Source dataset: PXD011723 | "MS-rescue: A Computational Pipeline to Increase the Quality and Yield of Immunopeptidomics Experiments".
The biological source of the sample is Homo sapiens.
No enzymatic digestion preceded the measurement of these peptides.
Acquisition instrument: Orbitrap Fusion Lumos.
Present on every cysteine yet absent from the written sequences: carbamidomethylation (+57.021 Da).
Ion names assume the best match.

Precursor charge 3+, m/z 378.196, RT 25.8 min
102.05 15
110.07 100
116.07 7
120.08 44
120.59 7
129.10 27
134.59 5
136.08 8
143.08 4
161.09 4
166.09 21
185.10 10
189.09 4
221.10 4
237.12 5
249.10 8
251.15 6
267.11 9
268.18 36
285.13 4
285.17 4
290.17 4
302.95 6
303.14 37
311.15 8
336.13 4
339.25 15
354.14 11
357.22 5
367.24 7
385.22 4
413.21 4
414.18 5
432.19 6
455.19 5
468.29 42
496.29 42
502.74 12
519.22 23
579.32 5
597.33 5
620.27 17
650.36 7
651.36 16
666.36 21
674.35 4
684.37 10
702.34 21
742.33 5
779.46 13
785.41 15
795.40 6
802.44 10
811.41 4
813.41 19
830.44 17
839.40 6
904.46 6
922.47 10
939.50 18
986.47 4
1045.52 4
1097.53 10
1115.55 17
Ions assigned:
102.05	immonium E
110.07	immonium H
120.08	immonium F
134.59	b2-NH3²⁺
161.09	internal TS-CO
166.09	y1
189.09	internal TS
249.10	internal EH-H2O
267.11	internal EH
268.18	b2-NH3
285.13	y2-H2O
303.14	y2
336.13	internal SEH-H2O
354.14	internal SEH
367.24	b3-NH3
385.22	internal RVE
414.18	y3-H2O
432.19	y3
455.19	internal TSEH
496.29	b4-NH3
502.74	y8²⁺
519.22	y4
597.33	b5-NH3
620.27	y5
802.44	a7
813.41	b7-NH3
830.44	b7
986.47	y8-H2O
Call: KRVETSEHF
Match probability: 0.99
Elemental formula: C49H77N15O16; Calculated monoisotopic mass: 1131.5673 Da; Backbone bonds with an ion: 6 of 8; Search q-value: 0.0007; Protein: Lamina-associated polypeptide 2, isoforms beta/gamma (TMPO, P42167); Protein positions: 260-268; Taxon: Homo sapiens; Observed mass: 1131.566 Da